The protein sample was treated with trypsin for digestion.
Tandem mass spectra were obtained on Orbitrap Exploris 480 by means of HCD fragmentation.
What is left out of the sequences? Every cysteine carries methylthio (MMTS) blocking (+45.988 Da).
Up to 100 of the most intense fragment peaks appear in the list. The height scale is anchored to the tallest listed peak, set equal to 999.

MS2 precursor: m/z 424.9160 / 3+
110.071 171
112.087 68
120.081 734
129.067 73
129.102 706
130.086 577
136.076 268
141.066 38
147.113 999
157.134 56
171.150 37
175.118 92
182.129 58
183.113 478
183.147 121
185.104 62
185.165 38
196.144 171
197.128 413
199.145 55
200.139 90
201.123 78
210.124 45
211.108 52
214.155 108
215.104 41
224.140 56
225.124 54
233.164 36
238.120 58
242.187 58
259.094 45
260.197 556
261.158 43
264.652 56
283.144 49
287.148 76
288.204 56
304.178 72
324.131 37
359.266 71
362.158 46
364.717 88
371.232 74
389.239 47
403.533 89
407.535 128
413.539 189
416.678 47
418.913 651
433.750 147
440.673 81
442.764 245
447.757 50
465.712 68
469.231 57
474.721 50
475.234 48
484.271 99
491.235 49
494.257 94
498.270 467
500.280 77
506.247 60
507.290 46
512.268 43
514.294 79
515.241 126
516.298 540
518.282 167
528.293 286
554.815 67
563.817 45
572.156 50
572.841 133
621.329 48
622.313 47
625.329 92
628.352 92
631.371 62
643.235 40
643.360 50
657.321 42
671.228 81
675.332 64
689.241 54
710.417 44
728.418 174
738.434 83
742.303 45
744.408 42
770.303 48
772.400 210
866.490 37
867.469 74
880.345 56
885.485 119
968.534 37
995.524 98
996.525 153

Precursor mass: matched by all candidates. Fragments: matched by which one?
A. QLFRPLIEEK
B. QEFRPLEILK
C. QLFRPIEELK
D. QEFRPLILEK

Choice C, QLFRPIEELK.

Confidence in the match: 0.99
Marked peaks: 147.113 = y(1); 120.081 = Imm-F; 129.102 = y(1)-H2O; 418.913 = precursor-H2O(3+); 130.086 = y(1)-NH3; 260.197 = y(2); 516.298 = y(8)(2+); 498.270 = b(8)-H2O(2+); 528.293 = b(4)-NH3; 442.764 = y(7)(2+); 728.418 = y(6); 518.282 = y(4); 433.750 = b(7)-H2O(2+); 572.841 = y(9)(2+); 214.155 = a(2); 995.524 = b(8)-H2O; 364.717 = y(6)(2+); 738.434 = b(6)-NH3; 371.232 = y(3)-H2O; 867.469 = b(7)-NH3; 304.178 = int FR; 112.087 = Imm-R-NH3; 554.815 = b(9)-H2O(2+); 631.371 = y(5); 242.187 = y(2)-H2O; 469.231 = int PIEE; 264.652 = b(4)-NH3(2+); 224.140 = b(2)-H2O; 225.124 = b(2)-NH3; 389.239 = y(3); 507.290 = y(8)-H2O(2+); 259.094 = int EE; 563.817 = b(9)(2+); 261.158 = int LF; 866.490 = b(7)-H2O; 233.164 = int LF-CO